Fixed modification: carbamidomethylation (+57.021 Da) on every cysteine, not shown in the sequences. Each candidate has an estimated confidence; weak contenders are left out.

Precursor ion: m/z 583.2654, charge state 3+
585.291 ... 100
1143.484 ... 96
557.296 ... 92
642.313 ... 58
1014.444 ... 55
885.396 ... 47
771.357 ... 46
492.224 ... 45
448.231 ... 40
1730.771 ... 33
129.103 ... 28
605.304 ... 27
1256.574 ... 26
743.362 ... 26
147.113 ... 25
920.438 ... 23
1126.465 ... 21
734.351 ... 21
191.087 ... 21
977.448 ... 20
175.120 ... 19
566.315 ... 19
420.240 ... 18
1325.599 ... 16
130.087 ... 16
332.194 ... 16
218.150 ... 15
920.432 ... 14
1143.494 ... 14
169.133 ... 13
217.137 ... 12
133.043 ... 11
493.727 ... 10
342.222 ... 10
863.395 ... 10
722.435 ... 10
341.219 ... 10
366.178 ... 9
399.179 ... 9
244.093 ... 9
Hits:
#1 RQYHGENEEICNAK: 99%
Modified residues: only the fixed ones | Theoretical neutral mass: 1746.7744 Da | Precursor error: -0.0 ppm | Cleavages seen: 11 of 13 | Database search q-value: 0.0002 | Source protein: Triosephosphate isomerase (tpiA2, A0ABY3ZA78) | Organism: Streptomyces rimosus
Fragment ions: y1-H2O 129.10; y1-NH3 130.09; imm C(cam) 133.04; y1 147.11; y2 218.15; int. EN 244.09; y3 332.19; a3 420.24; b3 448.23; y4 492.22; a4 557.30; b4 585.29; y5 605.30; b5 642.31; y6 734.35; a6 743.36; b6 771.36; y7 863.40; b7 885.40; b8 1014.44; b9-NH3 1126.47; b9 1143.48; b10 1256.57

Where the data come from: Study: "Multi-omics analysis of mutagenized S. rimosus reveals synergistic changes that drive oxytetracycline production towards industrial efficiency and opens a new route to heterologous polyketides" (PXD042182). Sample: Streptomyces rimosus subsp. rimosus. Sample conditions: material: cells. The digesting enzyme was trypsin. For these measurements the instrument was Q Exactive HF. Fragments with a clear isotope pattern were recalculated as singly charged ions.